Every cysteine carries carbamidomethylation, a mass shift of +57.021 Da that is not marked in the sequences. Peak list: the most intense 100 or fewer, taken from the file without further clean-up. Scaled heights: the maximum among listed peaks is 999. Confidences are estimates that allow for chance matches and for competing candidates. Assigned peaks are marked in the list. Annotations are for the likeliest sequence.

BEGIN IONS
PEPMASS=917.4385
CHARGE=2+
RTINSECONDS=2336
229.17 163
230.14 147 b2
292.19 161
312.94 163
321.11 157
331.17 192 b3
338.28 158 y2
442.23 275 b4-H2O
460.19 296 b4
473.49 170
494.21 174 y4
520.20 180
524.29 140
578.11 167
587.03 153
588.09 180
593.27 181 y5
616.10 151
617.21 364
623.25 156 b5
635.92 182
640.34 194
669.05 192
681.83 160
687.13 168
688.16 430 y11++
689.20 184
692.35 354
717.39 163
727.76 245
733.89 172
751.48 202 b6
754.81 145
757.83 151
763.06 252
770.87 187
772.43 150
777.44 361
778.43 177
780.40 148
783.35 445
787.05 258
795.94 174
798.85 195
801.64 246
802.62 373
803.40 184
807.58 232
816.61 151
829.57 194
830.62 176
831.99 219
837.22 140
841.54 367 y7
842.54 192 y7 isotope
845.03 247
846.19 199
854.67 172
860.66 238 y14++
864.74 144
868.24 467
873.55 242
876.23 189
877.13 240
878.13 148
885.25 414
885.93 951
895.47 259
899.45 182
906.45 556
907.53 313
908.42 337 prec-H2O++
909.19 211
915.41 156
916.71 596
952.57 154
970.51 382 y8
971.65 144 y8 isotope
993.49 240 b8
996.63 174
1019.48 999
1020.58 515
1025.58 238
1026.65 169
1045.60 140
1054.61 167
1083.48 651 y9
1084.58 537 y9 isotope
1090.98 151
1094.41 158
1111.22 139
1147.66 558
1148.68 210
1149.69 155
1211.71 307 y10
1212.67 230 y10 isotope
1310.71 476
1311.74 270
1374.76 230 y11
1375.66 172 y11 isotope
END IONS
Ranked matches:
- NDTEYKLETM[Oxidation]VGVYR - 99%
Elemental formula: C79H124N20O28S
Monoisotopic mass: 1832.8615 Da
Precursor error: +0.5 ppm
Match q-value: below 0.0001
Taxon: Arabidopsis thaliana
Observed mass: 1832.862 Da

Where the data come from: Organism: Arabidopsis thaliana. Peptides were generated by digestion with trypsin. Instrument for these spectra: Orbitrap Fusion. The fragment scans are low resolution (about ±0.5 m/z).